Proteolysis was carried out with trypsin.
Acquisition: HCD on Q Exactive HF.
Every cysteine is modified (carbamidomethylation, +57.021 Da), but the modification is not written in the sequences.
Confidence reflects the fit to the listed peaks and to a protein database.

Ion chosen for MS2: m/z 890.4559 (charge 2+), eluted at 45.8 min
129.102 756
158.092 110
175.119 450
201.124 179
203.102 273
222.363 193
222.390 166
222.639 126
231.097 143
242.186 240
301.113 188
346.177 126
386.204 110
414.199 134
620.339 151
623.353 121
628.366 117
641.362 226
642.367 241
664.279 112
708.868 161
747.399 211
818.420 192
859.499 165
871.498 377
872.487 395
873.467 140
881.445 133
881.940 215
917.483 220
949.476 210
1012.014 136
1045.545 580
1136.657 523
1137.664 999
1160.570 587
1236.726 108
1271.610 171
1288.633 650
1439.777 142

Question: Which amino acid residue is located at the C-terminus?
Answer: R = arginine.

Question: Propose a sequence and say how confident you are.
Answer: YSLKQDGAVCELQIR
Assignment confidence: very high, 99%

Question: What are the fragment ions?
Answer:
1288.633  y11
1160.570  y10
1045.545  y9
175.119  y1
641.362  y5-NH3
917.483  y7
881.940  precursor-NH3(2+)
818.420  y6
301.113  int QDG
1271.610  y11-NH3
708.868  y12(2+)
620.339  b5
881.445  precursor-H2O(2+)
346.177  b3-H2O
158.092  y1-NH3

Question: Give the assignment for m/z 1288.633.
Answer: The ion observed at m/z 1288.633 is y11. It represents the last 11 residues (QDGAVCELQIR), charge 1+.

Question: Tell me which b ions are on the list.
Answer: b5.